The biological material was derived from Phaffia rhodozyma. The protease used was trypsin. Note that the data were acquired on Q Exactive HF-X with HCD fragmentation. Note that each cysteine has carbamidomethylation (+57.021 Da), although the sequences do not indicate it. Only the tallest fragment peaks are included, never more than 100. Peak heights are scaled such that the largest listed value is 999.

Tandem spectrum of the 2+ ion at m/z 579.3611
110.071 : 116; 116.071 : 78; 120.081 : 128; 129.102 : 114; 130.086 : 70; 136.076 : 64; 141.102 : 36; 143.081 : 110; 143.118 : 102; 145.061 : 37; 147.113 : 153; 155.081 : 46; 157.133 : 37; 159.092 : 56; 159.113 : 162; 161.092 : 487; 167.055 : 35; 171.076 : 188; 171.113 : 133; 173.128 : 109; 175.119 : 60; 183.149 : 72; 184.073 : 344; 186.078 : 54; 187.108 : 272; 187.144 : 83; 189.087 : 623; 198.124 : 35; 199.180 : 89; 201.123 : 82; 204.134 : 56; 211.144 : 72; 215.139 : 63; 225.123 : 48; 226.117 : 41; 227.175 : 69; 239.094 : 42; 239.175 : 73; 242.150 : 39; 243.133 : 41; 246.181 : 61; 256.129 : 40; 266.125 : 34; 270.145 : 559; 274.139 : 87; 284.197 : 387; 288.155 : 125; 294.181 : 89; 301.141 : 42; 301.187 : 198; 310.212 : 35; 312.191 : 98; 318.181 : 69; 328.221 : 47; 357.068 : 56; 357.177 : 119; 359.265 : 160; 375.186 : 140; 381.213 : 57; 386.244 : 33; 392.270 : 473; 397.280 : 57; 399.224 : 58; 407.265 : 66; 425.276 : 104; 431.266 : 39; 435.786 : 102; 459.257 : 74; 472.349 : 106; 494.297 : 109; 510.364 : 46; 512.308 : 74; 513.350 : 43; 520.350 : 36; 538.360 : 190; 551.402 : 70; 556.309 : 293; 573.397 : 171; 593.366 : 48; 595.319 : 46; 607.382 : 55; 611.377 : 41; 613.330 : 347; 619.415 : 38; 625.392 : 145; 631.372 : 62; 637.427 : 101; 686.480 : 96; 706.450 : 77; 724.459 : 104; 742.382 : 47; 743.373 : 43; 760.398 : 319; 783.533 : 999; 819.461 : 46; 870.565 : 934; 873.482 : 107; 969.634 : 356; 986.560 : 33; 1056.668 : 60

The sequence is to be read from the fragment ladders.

With m/z 579.3611 and charge 2+, the precursor has a neutral mass of 1156.708 Da.

Reading from the C-terminal end, the y series starts at water plus a proton (19.018):
y1 147.113: +128.095 = K
y2 246.181: +99.068 = V
y3 359.265: +113.084 = L/I
y4 472.349: +113.084 = L/I
y5 573.397: +101.048 = T
y6 686.480: +113.083 = L/I
y7 783.533: +97.053 = P
y8 870.565: +87.032 = S
y9 969.634: +99.069 = V
y10 1056.668: +87.034 = S
Delta mass, final y ion to intact peptide (MH+): 101.05 = T

Reading from the N-terminal end, the b series starts at a proton (1.007):
b2 189.087: +188.080 = possibly G + M, or S + T
b3 288.155: +99.068 = V
b4 375.186: +87.031 = S

Answer: the peptide is TSVSPLTILVK, with calculated mass 1156.707 Da. The steps do not tell L from I, so the letters chosen there are not shown by the ladders.

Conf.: high
Assigned peaks:
y1-H2O 129.102
y1-NH3 130.086
y1 147.113
int SV-CO 159.113
a2 161.092
b2-H2O 171.076
int PL-CO 183.149
int SV 187.108
int LT-CO 187.144
b2 189.087
int IL-CO 199.180
int PL 211.144
int LT 215.139
int IL 227.175
y2 246.181
int SVS-H2O 256.129
b3-H2O 270.145
int SVS 274.139
b3 288.155
int PLT-H2O 294.181
int LTI-H2O 310.212
int PLT 312.191
int LTI 328.221
b4-H2O 357.177
y3 359.265
b4 375.186
y7^2 392.270
int SPLT 399.224
int PLTI 425.276
y8^2 435.786
y4 472.349
int PLTIL 538.360
y5 573.397
int PLTILV 637.427
y6 686.480
y7 783.533
y8 870.565
y9 969.634
y10 1056.668